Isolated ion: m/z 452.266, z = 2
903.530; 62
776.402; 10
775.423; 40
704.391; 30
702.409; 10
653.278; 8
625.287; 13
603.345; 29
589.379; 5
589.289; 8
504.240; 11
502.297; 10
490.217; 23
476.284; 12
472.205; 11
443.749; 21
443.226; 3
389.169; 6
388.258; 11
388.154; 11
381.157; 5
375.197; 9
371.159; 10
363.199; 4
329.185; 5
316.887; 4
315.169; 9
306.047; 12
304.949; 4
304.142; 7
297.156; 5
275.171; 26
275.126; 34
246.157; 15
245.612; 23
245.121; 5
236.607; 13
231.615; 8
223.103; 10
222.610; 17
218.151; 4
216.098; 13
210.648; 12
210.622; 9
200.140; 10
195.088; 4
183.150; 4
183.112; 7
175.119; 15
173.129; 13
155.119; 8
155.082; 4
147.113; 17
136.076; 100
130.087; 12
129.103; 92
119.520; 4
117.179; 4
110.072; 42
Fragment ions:
m/z 903.530: prec
m/z 775.423: y7
m/z 704.391: y6
m/z 443.749: prec-NH3(2+)
m/z 175.119: y1
m/z 476.284: y4
m/z 200.140: b2
m/z 315.169: b3
m/z 183.112: b2-NH3
m/z 297.156: b3-H2O
m/z 245.121: y2-NH3
m/z 363.199: y3
Sequences that fit:
1. KADILTSR (0.99)
Mods: none; Molecular formula: C38H70N12O13; Cleavages seen: 6 of 7; Residues whose order the peaks leave open: T6-S7

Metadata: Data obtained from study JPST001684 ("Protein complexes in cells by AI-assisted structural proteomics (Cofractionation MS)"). The sample was obtained from Bacillus subtilis subsp. subtilis str. 168. Peptides were produced with trypsin as the protease. The mass spectrometer used for acquisition was Q Exactive.